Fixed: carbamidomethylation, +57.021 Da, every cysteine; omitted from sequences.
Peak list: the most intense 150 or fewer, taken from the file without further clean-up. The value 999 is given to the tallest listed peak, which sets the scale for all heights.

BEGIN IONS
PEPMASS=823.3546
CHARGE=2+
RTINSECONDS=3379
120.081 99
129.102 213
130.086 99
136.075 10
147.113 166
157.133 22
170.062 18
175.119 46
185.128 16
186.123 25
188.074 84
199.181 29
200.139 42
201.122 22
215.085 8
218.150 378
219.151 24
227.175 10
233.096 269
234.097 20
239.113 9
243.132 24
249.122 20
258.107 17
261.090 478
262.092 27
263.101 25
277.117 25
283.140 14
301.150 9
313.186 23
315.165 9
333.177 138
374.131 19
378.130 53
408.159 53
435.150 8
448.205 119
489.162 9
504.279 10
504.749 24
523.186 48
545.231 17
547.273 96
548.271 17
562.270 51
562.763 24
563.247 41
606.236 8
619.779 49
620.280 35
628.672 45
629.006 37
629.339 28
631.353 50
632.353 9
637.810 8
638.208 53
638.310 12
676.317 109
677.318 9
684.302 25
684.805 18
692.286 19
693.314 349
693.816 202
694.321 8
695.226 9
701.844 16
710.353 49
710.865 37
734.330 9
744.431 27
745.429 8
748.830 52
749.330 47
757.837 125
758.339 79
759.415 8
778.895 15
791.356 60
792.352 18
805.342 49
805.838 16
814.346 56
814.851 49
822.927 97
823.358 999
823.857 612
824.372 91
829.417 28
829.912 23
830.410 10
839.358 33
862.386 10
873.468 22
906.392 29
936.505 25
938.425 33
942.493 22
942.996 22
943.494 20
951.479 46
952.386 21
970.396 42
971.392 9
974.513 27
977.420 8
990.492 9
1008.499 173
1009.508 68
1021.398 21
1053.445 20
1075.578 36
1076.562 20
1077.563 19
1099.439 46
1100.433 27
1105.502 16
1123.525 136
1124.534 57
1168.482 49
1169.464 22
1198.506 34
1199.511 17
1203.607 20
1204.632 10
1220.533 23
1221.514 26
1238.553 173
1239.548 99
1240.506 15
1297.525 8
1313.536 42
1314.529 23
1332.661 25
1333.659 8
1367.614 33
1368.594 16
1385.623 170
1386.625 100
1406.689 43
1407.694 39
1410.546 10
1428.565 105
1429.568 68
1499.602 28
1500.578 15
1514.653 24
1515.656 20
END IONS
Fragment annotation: 120.081 Imm-F; 129.102 y1-H2O; 130.086 y1-NH3; 147.113 y1; 186.123 internal-GK; 200.139 y2-H2O; 201.122 y2-NH3; 218.150 y2; 219.151 y2 isotope; 233.096 a2; 234.097 a2 isotope; 249.122 internal-EF-CO; 261.090 b2; 262.092 b2 isotope; 263.101 internal-FD; 277.117 internal-EF; 301.150 internal-DGK; 315.165 y3-H2O; 333.177 y3; 378.130 internal-FDD; 408.159 b3; 435.150 internal-FDDG; 448.205 y4; 504.279 internal-KFEV; 504.749 y9 2+; 523.186 b4; 547.273 y5; 548.271 y5 isotope; 562.270 y10 2+; 619.779 y11 2+; 620.280 y11 2+ isotope; 638.208 b5; 676.317 y6; 677.318 y6 isotope; 693.314 y12 2+; 693.816 y12 2+ isotope; 694.321 y12 2+ 2nd isotope; 748.830 y13-H2O 2+; 749.330 y13-H2O 2+ isotope; 757.837 y13 2+; 758.339 y13 2+ isotope; 814.346 precursor-H2O 2+; 814.851 precursor-H2O 2+ isotope; 823.358 precursor 2+; 823.857 precursor 2+ isotope; 951.479 y8; 952.386 b8-H2O; 970.396 b8; 971.392 b8 isotope; 990.492 y9-H2O; 1008.499 y9; 1009.508 y9 isotope; 1099.439 b9; 1100.433 b9 isotope; 1123.525 y10; 1124.534 y10 isotope; 1198.506 b10; 1199.511 b10 isotope; 1220.533 y11-H2O; 1238.553 y11; 1239.548 y11 isotope; 1313.536 b11; 1314.529 b11 isotope; 1367.614 y12-H2O; 1368.594 y12-NH3; 1385.623 y12; 1386.625 y12 isotope; 1410.546 b12-H2O; 1428.565 b12; 1429.568 b12 isotope; 1499.602 b13; 1514.653 y13; 1515.656 y13 isotope
Candidates:
1. MEFDDGKFEVDDAK	confident, 99%
Chemical formula: C71H104N16O27S
Mass error: -1.9 ppm
Explained intensity: 78%
Bonds covered: 12 of 13
Protein: PepSY domain-containing protein (F7D13_11900, A0ABX6ELN7)
Observed mass: 1644.695 Da

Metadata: The sample analysed here came from Methylocystis hydrogenophila. Sample conditions: strain: SC2; material: cells. Proteins were subjected to digestion with trypsin. Data were collected on Q Exactive.